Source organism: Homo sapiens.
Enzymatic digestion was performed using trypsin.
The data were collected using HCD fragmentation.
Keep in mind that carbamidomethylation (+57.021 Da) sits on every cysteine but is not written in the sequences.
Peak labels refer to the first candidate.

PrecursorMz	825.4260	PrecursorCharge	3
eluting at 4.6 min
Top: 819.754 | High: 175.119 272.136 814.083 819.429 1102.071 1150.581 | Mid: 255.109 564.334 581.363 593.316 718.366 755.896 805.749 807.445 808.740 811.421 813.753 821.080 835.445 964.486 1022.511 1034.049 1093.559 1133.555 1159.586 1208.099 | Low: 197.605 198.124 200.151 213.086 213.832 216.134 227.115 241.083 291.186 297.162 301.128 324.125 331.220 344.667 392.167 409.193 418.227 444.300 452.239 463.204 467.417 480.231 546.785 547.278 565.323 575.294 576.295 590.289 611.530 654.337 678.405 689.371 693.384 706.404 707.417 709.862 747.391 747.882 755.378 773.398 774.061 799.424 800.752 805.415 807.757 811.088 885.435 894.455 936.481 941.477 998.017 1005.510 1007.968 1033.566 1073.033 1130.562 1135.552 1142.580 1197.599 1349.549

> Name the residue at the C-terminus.
Residue: arginine (R).

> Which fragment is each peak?
y1 +R 175.119 | y2 +R 331.220 | y3 +L 444.300 | y4 +H 581.363 | y4(2+) 291.186 | y12(2+) 755.896 | y15(2+) +LEE 941.477 | y16(2+) +L 998.017 | y18(2+) +HA 1102.071 | y19(2+) +D 1159.586 | b2 +RD 272.136 | b3 +H 409.193 | b4 +A 480.231 | b5 +L 593.316 | b5(2+) 297.162 | b6 +L 706.404 | b7 +E 835.445 | b7(2+) 418.227 | b8 +E 964.486 | b9(2+) +Q 546.785 | b10(2+) +S 590.289 | b11(2+) +K 654.337 | b12(2+) +Q 718.366 | b19(2+) 1150.581 | y4-NH3 564.334 | y5-NH3 693.384 | y7-NH3 894.455 | y8-NH3 1022.511 | y12-NH3(2+) 747.391 | y13-H2O(2+) 811.421 | y18-NH3(2+) 1093.559 | b2-NH3 255.109 | b3-NH3 392.167 | b4-NH3 463.204 | b5-NH3 576.295 | b6-NH3 689.371 | b12-NH3(2+) 709.862 | b13-H2O(2+) 773.398 | a4 452.239 | a5 565.323 | a6 678.405 | a7 807.445 | precursor-H2O(3+) 819.429 | precursor-NH3(3+) 819.754 | int SK-H2O 198.124 | int SK 216.134

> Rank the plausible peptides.
RDHALLEEQSKQQSNEHLRR, 99%